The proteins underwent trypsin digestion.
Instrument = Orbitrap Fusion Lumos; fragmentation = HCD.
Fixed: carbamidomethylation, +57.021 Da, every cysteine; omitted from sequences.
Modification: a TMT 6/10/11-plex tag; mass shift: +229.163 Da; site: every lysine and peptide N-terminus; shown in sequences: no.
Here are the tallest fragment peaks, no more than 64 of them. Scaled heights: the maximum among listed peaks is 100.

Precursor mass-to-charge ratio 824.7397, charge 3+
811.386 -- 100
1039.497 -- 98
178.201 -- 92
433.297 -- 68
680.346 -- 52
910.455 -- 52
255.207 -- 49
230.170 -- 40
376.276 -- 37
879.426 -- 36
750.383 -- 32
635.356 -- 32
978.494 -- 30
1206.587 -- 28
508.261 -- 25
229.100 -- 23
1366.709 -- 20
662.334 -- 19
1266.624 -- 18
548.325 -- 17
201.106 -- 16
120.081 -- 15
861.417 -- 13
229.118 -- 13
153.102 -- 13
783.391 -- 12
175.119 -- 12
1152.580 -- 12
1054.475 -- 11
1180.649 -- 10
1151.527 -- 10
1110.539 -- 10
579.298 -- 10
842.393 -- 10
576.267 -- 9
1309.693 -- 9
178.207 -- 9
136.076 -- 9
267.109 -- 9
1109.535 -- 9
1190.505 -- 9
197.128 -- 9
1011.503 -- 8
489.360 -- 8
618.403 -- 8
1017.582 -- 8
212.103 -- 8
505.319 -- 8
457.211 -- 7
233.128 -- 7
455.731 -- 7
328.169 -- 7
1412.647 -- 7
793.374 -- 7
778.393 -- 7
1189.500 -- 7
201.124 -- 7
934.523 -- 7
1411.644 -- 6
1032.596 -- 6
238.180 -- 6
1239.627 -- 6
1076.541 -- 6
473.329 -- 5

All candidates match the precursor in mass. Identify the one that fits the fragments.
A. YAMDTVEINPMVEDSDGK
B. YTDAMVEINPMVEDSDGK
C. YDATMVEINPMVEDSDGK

Option C. Matched b and y ions: 14 for A, 15 for B and 17 for C.

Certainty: 99%
Explained peaks: 376.28 y(1); 433.30 y(2); 548.33 y(3); 635.36 y(4); 750.38 y(5); 879.43 y(6); 978.49 y(7); 1109.54 y(8); 1206.59 y(9); 508.26 b(2); 579.30 b(3); 680.35 b(4); 811.39 b(5); 910.46 b(6); 1039.50 b(7); 1152.58 b(8); 1266.62 b(9); 861.42 y(6)-H2O; 662.33 b(4)-H2O; 793.37 b(5)-H2O; 783.39 a(5); 1011.50 a(7); 201.11 int(PM-CO); 201.12 int(VE-CO); 212.10 int(NP); 229.10 int(PM); 229.12 int(VE); 328.17 int(PMV); 457.21 int(PMVE); 136.08 Y immonium; 230.17 intact tag; 1110.54 y(8) M+1